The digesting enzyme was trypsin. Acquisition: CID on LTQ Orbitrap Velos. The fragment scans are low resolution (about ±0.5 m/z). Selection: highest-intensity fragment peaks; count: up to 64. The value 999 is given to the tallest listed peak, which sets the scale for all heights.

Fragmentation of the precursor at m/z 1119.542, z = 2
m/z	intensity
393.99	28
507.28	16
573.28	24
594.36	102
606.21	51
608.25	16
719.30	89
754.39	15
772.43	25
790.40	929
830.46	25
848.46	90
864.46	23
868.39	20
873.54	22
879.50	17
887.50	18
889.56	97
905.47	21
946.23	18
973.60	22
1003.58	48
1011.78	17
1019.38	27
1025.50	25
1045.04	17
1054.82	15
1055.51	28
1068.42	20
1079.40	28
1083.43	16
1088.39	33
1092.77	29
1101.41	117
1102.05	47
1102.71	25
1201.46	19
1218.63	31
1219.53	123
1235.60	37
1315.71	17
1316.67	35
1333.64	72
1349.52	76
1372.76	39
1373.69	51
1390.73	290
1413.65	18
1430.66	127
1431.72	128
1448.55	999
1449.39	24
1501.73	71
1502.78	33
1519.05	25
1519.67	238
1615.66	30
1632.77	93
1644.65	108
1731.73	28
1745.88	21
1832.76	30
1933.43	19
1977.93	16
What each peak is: y5 (507.28), y6 +S (594.36), y8 +PV (790.40), y9 +V (889.56), y10 +N (1003.58), y12 +TD (1219.53), y13 +N (1333.64), y14 +G (1390.73), y15 +E (1519.67), y16 +I (1632.77), y17 +L (1745.88), y17^2+ (873.54), b3 +DYD (393.99), b5 +VL (606.21), b6 +I (719.30), b7 +E (848.46), b8 +G (905.47), b9 +N (1019.38), b11 +TD (1235.60), b12 +N (1349.52), b13 +V (1448.55), b15 +PV (1644.65), b16 +S (1731.73), b17 +T (1832.76), y8-H2O (772.43), y11-NH3 (1101.41), y13-H2O (1315.71), y13-NH3 (1316.67), y14-H2O (1372.76), y14-NH3 (1373.69), y15-H2O (1501.73), y16-NH3 (1615.66), y17-H2O^2+ (864.46), b7-H2O (830.46), b11-NH3 (1218.63), b13-H2O (1430.66), b13-NH3 (1431.72), b13 isotope (1449.39)
What it could be:
- DYDVLIEGNTDNVPVSTTSAK - very high
Modifications: none
Bonds covered: 13 of 20
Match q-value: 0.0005
Measured neutral mass: 2237.069 Da
Residues whose order the peaks leave open: D1-D3, T10-D11, P14-V15, T18-K21